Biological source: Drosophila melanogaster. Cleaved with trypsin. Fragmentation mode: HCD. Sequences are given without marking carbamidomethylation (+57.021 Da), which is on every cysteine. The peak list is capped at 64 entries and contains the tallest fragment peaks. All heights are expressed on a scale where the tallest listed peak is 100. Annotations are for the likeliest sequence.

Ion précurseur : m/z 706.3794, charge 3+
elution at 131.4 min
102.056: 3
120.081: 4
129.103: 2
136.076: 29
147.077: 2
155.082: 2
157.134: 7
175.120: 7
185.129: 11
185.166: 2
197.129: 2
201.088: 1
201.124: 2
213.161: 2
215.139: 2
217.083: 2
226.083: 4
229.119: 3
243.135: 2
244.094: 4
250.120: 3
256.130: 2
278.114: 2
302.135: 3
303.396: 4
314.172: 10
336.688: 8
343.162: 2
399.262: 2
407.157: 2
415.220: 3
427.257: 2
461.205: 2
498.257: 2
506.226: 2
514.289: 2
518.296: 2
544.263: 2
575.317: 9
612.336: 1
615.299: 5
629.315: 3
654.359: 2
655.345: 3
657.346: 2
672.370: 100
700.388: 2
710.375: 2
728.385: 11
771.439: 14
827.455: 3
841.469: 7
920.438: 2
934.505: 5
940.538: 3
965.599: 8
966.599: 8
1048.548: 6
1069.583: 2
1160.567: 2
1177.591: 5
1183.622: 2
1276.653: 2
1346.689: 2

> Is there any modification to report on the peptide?
No, none to report.

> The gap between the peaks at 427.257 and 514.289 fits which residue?
Gap 87.032: serine (S), residue mass 87.032.

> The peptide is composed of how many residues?
19 residues in total.

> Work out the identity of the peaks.
102.056 → imm. E
136.076 → imm. Y
155.082 → int. PG
157.134 → a2
175.120 → y1
185.129 → b2
185.166 → int. VL-CO
197.129 → int. VP
201.088 → int. AE
201.124 → int. IS
213.161 → int. VL
215.139 → int. TL
226.083 → int. EN-H2O
229.119 → int. VE
243.135 → int. EI
244.094 → int. EN
250.120 → int. NY-CO
256.130 → int. PGT
278.114 → int. NY
302.135 → int. SDV
314.172 → b3
336.688 → y6(2+)
343.162 → int. VEN
399.262 → a4
407.157 → int. ENY
415.220 → int. ISDV
427.257 → b4
498.257 → int. PGTLE
506.226 → int. VENY
514.289 → b5
518.296 → y4
575.317 → y5
629.315 → b6
654.359 → y6-H2O
655.345 → y6-NH3
672.370 → y6
700.388 → a7
710.375 → b7-H2O
728.385 → b7
771.439 → y7
841.469 → b8
934.505 → y8
940.538 → b9
1048.548 → y9
1069.583 → b10
1160.567 → y10-NH3
1177.591 → y10
1183.622 → b11
1276.653 → y11
1346.689 → b12

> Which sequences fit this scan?
LAEISDVLVENYVPGTLER (near certain, 99%)